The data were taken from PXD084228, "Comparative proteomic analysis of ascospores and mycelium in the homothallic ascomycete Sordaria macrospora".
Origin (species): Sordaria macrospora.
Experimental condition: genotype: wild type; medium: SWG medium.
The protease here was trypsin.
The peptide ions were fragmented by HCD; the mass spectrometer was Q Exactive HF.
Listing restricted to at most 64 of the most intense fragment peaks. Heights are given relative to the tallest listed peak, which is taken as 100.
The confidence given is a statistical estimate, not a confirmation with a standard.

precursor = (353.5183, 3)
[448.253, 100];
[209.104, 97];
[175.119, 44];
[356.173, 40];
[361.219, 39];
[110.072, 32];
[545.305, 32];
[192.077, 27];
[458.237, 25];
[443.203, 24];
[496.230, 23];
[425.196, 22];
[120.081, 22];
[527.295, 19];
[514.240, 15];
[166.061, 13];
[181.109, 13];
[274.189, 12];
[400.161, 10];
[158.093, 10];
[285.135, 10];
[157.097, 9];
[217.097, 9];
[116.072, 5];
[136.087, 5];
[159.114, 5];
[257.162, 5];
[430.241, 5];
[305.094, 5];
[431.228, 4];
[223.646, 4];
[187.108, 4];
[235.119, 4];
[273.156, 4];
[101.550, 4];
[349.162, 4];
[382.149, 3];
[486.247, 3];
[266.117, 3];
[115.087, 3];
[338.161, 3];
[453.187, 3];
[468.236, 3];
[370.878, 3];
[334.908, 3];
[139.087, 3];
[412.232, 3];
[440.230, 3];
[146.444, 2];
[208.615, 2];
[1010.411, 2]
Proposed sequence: AHFSAPSSVR, probability 0.99
Modifications: none; Precursor mass error: +2.4 ppm; Explained intensity: 79%; Bonds covered: 8 of 9; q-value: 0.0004; Organism: Sordaria macrospora; Observed mass: 1057.533 Da; Residues whose order the peaks leave open: A1-H2
Marked peaks: 175.12: y1 | 274.19: y2 | 361.22: y3 | 448.25: y4 | 545.31: y5 | 273.16: y5^2 | 209.10: b2 | 356.17: b3 | 443.20: b4 | 514.24: b5 | 158.09: y1-NH3 | 257.16: y2-NH3 | 430.24: y4-H2O | 431.23: y4-NH3 | 527.30: y5-H2O | 338.16: b3-H2O | 425.20: b4-H2O | 496.23: b5-H2O | 181.11: a2 | 486.25: a5 | 159.11: int(SV-CO) | 187.11: int(SV) | 285.14: int(HF) | 110.07: imm. H | 120.08: imm. F